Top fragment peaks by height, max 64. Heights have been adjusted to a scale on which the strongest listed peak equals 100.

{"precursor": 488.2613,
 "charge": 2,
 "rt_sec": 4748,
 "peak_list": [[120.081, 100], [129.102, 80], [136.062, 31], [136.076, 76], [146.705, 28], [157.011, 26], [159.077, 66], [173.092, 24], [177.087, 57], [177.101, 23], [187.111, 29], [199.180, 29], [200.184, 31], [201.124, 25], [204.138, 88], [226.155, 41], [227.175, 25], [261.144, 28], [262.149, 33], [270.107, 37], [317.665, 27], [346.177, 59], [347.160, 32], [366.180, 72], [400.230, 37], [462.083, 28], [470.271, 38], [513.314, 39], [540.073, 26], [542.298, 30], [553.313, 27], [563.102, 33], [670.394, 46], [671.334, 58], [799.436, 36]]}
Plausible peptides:
1) KPPFTVEAS: 99%
Modifications: none; Precursor mass error: +0.8 ppm; Share of listed intensity explained: 31%; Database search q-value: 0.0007; Peptide ends: one end was not made by the enzyme; Residues the ladder does not order: K1-P2, P3-V6, A8-S9
Fragment ions: F immonium at 120.08 | y2-H2O at 159.08 | int(PFT) at 346.18 | y2 at 177.09 | b6 at 670.39 | b2 at 226.16 | b7 at 799.44 | int(PPFTV) at 542.30 | b5-H2O at 553.31

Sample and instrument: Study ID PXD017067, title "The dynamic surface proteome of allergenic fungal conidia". Sample details: strain: CEA10; material: resting conidia. The digesting enzyme was trypsin. The mass spectrometer was Q Exactive.